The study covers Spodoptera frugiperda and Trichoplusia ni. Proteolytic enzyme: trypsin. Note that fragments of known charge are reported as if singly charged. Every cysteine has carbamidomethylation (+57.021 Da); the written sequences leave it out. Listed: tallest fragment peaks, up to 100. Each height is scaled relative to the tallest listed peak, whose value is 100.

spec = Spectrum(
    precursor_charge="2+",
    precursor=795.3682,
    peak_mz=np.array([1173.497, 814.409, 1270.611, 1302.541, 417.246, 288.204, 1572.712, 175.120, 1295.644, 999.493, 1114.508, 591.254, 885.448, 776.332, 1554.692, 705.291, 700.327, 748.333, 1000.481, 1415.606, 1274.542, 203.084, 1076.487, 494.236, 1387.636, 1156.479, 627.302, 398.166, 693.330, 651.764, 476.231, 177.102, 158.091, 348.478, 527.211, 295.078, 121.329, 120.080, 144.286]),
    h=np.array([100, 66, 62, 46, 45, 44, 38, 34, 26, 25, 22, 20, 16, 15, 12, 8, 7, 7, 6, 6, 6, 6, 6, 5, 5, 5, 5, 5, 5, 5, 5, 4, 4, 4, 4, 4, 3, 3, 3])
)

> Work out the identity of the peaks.
175.120	y_1 +R
288.204	y_2 +L
417.246	y_3 +E
814.409	y_7
885.448	y_8 +A
999.493	y_9 +N
1114.508	y_10 +D
1270.611	y_11 +R
693.330	y_12²⁺ +D
476.231	b_4
591.254	b_5 +D
705.291	b_6 +N
776.332	b_7 +A
1173.497	b_11
1302.541	b_12 +E
651.764	b_12²⁺
1415.606	b_13 +L
158.091	y_1-NH3
700.327	y_6-NH3
627.302	y_11-NH3²⁺
1156.479	b_11-NH3
177.102	a_2
1274.542	a_12
1387.636	a_13
398.166	internal DNAP
527.211	internal PNADE
120.080	F immonium

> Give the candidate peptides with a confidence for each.
GFDRDNAPNADELR (99%)